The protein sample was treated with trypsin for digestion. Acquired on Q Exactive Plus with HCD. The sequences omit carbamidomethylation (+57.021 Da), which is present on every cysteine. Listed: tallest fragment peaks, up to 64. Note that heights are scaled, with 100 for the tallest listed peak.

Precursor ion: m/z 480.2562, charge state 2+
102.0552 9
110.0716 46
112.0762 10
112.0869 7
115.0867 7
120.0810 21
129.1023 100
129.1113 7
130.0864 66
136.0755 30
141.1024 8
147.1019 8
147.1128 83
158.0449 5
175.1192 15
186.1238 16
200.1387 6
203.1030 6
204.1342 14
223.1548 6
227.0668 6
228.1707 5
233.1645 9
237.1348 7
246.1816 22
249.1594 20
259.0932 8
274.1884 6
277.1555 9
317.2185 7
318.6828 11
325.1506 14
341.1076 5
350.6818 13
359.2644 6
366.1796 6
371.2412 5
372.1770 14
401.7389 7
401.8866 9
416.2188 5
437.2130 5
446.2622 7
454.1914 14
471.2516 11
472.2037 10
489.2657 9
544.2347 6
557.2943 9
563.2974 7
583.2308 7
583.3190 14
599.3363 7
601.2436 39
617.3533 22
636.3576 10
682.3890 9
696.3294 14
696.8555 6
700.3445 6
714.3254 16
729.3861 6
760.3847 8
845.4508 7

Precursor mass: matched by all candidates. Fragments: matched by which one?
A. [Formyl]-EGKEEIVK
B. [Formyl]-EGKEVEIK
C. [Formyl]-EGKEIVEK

The answer is A, [Formyl]-EGKEEIVK. Totals of matched b and y ions: 9 for A, 5 for B and 5 for C.

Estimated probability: 0.90
Peaks accounted for:
* 102.06 = imm(E)
* 129.10 = y1-H2O
* 130.09 = y1-NH3
* 147.11 = y1
* 158.04 = b1
* 228.17 = y2-H2O
* 246.18 = y2
* 325.15 = b3-H2O
* 359.26 = y3
* 372.18 = int. EEI
* 401.74 = y7 2+
* 454.19 = b4-H2O
* 471.25 = precursor-H2O 2+
* 472.20 = b4
* 583.23 = b5-H2O
* 599.34 = y5-H2O
* 601.24 = b5
* 617.35 = y5
* 696.33 = b6-H2O
* 714.33 = b6